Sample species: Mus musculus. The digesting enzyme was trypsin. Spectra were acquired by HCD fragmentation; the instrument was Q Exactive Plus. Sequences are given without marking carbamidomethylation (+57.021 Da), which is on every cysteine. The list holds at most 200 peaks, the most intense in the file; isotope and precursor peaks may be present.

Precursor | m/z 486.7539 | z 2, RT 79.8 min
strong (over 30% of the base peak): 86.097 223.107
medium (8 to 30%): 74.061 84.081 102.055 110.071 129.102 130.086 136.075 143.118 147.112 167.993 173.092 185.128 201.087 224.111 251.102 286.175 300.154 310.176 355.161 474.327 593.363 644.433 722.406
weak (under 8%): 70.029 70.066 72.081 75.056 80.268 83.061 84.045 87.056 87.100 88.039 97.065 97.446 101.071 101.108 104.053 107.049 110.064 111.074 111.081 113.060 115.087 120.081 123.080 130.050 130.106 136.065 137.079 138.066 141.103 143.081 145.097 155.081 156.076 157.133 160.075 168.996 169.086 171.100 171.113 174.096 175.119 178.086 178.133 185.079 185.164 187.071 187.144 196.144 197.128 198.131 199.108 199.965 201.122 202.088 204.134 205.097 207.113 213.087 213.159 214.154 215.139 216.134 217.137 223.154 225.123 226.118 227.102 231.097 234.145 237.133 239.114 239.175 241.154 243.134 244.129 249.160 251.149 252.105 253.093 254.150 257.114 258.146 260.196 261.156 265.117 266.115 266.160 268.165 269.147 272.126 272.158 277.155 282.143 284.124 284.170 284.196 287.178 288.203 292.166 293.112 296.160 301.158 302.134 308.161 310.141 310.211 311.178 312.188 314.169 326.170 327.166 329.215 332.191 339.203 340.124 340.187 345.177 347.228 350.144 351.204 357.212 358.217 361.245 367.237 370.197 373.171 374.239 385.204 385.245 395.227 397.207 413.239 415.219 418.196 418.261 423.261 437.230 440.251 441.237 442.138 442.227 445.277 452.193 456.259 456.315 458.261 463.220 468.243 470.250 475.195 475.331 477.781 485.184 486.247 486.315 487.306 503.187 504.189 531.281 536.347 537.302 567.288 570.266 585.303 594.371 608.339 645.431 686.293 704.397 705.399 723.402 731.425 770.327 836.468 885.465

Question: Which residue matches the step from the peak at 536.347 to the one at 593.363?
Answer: gap=57.016; residue=glycine (G); residue mass=57.021

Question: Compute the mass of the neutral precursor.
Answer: 971.493 Da. Working: subtract the proton mass 1.00728 from the m/z, then multiply by 2.

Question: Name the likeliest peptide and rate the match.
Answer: SYEGILYK
Confidence: 99%

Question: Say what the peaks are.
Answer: imm. E-H2O 84.045 | imm. K-NH3 84.081 | imm. L/I 86.097 | imm. L/I M+1 87.100 | imm. K 101.108 | imm. E 102.055 | y1-H2O 129.102 | y1-NH3 130.086 | y1-H2O M+1 130.106 | imm. Y 136.075 | imm. Y M+1 137.079 | y1 147.112 | a2 223.107 | a2 M+1 224.111 | b2 251.102 | b2 M+1 252.105 | internal EGI-H2O 282.143 | internal GIL 284.196 | y2-H2O 292.166 | internal EGI 300.154 | internal EGI M+1 301.158 | y2 310.176 | y2 M+1 311.178 | internal EGIL 413.239 | y3 423.261 | internal YEGI 463.220 | y4 536.347 | y5 593.363 | y5 M+1 594.371 | y6-H2O 704.397 | y6-H2O M+1 705.399 | y6 722.406 | y7 885.465

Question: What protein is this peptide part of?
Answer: Myotubularin-related protein 5 (Sbf1, Q6ZPE2), residues 1763 to 1770.

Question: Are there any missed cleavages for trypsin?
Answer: No site was missed.

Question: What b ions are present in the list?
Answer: b2.

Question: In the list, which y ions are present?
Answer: y1, y2, y3, y4, y5, y6 and y7.